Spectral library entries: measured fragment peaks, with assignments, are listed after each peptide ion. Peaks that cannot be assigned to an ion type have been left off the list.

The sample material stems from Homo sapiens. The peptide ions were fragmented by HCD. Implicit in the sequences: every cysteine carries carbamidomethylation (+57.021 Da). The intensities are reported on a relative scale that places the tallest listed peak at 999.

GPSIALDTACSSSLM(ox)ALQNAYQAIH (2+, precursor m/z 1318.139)
  mz=110.071 | y=245 | assignment=imm H
  mz=127.087 | y=137 | assignment=a2
  mz=136.076 | y=147 | assignment=imm Y
  mz=155.081 | y=140 | assignment=b2
  mz=156.077 | y=999 | assignment=y1
  mz=185.127 | y=123 | assignment=int IA
  mz=224.102 | y=258 | assignment=b3-18
  mz=242.114 | y=500 | assignment=b3
  mz=269.161 | y=248 | assignment=y2
  mz=337.187 | y=260 | assignment=b4-18
  mz=340.197 | y=336 | assignment=y3
  mz=363.165 | y=119 | assignment=int AYQ
  mz=408.226 | y=313 | assignment=b5-18
  mz=426.235 | y=119 | assignment=b5
  mz=434.203 | y=89 | assignment=int AYQA
  mz=451.230 | y=91 | assignment=y4-17
  mz=521.308 | y=278 | assignment=b6-18
  mz=631.320 | y=293 | assignment=y5
  mz=654.353 | y=95 | assignment=b7
  mz=702.356 | y=129 | assignment=y6
  mz=808.419 | y=100 | assignment=b9-18
  mz=816.396 | y=152 | assignment=y7
  mz=927.435 | y=254 | assignment=y8-17
  mz=944.447 | y=109 | assignment=y8
  mz=1057.545 | y=313 | assignment=y9
  mz=1128.572 | y=260 | assignment=y10
Reliability: confident, 99%